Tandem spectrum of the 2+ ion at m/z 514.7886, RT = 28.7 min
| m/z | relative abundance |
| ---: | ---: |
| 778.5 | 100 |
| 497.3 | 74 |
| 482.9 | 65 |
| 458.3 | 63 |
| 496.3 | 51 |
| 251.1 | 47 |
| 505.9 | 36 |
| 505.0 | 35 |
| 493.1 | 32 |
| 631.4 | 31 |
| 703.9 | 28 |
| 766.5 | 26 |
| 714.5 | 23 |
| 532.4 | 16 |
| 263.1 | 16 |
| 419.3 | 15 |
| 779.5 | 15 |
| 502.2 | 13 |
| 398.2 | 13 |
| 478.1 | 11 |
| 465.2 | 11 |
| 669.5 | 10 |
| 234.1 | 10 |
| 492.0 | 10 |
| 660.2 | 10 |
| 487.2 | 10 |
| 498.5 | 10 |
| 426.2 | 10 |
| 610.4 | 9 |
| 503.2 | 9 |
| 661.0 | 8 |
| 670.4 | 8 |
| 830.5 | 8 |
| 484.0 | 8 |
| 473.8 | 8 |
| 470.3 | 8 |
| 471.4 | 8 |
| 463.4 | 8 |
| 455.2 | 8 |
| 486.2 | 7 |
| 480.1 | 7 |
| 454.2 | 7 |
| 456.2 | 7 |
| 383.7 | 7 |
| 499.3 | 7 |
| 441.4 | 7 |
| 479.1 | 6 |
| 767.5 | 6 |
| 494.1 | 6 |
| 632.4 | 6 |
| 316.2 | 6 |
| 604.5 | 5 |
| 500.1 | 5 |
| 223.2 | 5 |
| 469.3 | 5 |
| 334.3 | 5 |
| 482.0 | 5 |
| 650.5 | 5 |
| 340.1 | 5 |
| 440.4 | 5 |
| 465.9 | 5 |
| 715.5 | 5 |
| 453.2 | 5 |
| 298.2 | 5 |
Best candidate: LHM(ox)VLRPF (near certain, 99%)
Modified residues: oxidation on M3 | Theoretical neutral mass: 1027.5637 Da | Matched intensity: 49% | Backbone bonds with an ion: 6 of 7 | Protein's organism: Homo sapiens | Precursor neutral mass: 1027.563 Da | Termini: one end was not made by the enzyme | Residues the ladder does not order: P7-F8
Fragment matches: 223.2 a2 | 234.1 b2-NH3 | 251.1 b2 | 263.1 y2 | 316.2 y5^2+ | 398.2 b3 | 419.3 y3 | 458.3 y7^2+ | 497.3 b4 | 498.5 b4 13C | 505.9 precursor-H2O^2+ | 532.4 y4 | 610.4 b5 | 631.4 y5 | 632.4 y5 13C | 766.5 b6 | 767.5 b6 13C | 778.5 y6 | 779.5 y6 13C

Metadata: Sample source (organism): Homo sapiens. The protease used was trypsin. Fragments were measured at unit resolution, so match them within 0.5 m/z.